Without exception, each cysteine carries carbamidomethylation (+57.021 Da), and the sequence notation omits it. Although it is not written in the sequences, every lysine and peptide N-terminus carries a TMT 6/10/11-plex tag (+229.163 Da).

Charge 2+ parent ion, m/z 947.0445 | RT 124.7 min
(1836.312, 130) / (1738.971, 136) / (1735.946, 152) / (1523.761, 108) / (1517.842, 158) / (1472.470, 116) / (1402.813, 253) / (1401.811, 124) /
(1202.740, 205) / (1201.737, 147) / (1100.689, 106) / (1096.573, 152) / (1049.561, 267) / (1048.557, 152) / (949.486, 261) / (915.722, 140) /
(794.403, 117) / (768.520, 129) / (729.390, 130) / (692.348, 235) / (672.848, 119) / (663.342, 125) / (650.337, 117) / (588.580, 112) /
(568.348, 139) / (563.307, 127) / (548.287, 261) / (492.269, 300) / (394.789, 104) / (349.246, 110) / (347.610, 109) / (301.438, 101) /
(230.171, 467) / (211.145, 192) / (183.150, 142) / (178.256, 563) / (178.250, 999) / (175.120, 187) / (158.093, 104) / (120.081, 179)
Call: FDAETVGVIFPILSR (confident, 99%)
Mods: only the fixed ones | Theoretical neutral mass: 1892.0610 Da | Bond coverage: 7 of 14 | Protein match: Coenzyme F420:L-glutamate ligase-like domain-containing protein (Dhaf_4913, B8G0H1) | Residues: 76-90 | Precursor neutral mass: 1892.074 Da
Fragment annotation:
120.081,immonium F
158.093,y1-NH3
175.120,y1
230.171,tag ion
349.246,a1
492.269,b2
563.307,b3
568.348,y5-NH3
692.348,b4
949.486,b7
1048.557,b8
1100.689,y10
1201.737,y11
1202.740,y11 iso1
1401.811,y13

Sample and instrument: Source species: Desulfitobacterium hafniense DCB-2. Sample conditions: strain: DCB-2; material: cells; extract: OFF-Gel peptide fraction; fraction: 02. The digesting enzyme was trypsin. Peptides were fragmented with HCD and the spectra were recorded on Orbitrap Fusion Lumos.